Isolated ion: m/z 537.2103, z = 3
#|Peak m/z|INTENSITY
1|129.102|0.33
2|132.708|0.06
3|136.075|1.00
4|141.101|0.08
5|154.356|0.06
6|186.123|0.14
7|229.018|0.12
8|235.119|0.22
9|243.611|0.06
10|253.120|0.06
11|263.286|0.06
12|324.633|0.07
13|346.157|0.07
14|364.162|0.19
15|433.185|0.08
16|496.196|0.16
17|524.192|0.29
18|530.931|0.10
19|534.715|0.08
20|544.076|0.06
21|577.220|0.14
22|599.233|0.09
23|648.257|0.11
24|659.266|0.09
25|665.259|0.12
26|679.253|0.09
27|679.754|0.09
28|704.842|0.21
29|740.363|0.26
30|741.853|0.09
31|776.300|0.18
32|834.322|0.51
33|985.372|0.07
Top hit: [Carbamidomethyl]-KC[Carbamidomethyl]C[Carbamidomethyl]AAADPHEC[Carbamidomethyl]YA
Estimated confidence: moderate
Competing matches: K[Carbamidomethyl]C[Carbamidomethyl]C[Carbamidomethyl]AAADPHEC[Carbamidomethyl]YA (very weak)
Same sequence; the site is what is uncertain.
From protein: Albumin (ALB, P02768) | Position in protein: 383-395
Annotated peaks under the best match:
136.075,imm(Y)
186.123,b1
235.119,internal PH
253.120,y2
324.633,b5++
346.157,b2
364.162,internal PHE
524.192,internal PHEC[Carbamidomethyl]
534.715,b9++
577.220,b4
599.233,b10++
648.257,b5
679.253,y5
776.300,y6
834.322,b7

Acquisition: Source organism: Homo sapiens. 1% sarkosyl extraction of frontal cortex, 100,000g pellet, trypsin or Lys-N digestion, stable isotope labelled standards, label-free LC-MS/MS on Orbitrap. The sample: material: frontal cortex; clinical group: Alzheimer's disease. The peptides result from digestion with Lys-N. Tandem mass spectra were obtained on Orbitrap Eclipse by means of HCD fragmentation.